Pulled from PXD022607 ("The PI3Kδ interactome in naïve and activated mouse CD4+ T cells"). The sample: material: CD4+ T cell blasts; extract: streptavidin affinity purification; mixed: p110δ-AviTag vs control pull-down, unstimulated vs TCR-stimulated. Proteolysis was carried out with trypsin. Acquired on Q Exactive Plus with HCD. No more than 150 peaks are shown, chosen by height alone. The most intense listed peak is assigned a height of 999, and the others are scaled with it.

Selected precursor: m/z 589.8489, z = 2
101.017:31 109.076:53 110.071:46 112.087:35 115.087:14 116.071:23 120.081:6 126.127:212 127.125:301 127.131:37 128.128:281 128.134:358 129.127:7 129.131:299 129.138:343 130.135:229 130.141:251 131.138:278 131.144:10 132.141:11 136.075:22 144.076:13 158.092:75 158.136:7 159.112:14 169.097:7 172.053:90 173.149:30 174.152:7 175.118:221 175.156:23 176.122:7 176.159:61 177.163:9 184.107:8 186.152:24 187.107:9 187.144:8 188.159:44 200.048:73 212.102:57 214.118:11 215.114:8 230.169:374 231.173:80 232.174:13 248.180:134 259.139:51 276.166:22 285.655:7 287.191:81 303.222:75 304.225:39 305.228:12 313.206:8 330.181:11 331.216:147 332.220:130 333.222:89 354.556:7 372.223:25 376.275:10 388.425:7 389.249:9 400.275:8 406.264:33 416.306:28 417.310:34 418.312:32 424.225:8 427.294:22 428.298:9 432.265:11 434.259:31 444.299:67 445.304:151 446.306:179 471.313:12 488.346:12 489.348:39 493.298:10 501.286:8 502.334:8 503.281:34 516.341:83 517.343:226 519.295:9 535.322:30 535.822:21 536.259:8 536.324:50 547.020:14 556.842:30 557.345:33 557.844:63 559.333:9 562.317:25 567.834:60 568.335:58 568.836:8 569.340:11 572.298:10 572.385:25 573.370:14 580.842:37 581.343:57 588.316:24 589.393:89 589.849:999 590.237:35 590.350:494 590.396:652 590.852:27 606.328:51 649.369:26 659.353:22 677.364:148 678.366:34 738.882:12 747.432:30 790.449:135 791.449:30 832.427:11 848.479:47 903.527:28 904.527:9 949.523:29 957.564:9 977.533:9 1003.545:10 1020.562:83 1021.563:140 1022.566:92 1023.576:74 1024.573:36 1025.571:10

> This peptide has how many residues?
Length: 9 residues.

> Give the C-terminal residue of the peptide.
Arginine (R)

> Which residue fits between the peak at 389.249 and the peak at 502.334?
Spacing 113.085 -> leucine or isoleucine (L/I), residue mass 113.084.

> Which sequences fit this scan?
(tmt)-TTSSALLTR (99%)

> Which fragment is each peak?
175.118 y1 +R, 276.166 y2 +T, 389.249 y3 +L, 502.334 y4 +L, 573.370 y5 +A, 287.191 y5 2+, 747.432 y7 +SS, 848.479 y8 +T, 331.216 b1 +(tmt)-T, 432.265 b2 +T, 519.295 b3 +S, 606.328 b4 +S, 677.364 b5 +A, 790.449 b6 +L, 903.527 b7 +L, 158.092 y1-NH3, 259.139 y2-NH3, 372.223 y3-NH3, 501.286 b3-H2O, 659.353 b5-H2O, 303.222 a1, 649.369 a5, 580.842 p-H2O 2+, 589.849 p 2+, 112.087 R-NH3 immonium, 230.169 whole tag, 126.127 reporter ion, 127.125 reporter ion, 127.131 reporter ion, 128.128 reporter ion, 128.134 reporter ion, 129.127 reporter ion, 129.131 reporter ion, 129.138 reporter ion, 130.135 reporter ion, 130.141 reporter ion, 131.138 reporter ion, 131.144 reporter ion, 132.141 reporter ion isotope, 176.122 y1 isotope, 231.173 whole tag isotope, 232.174 whole tag 2nd isotope, 590.350 p 2+ isotope, 590.852 p 2+ 2nd isotope, 678.366 b5 isotope, 791.449 b6 isotope, 904.527 b7 isotope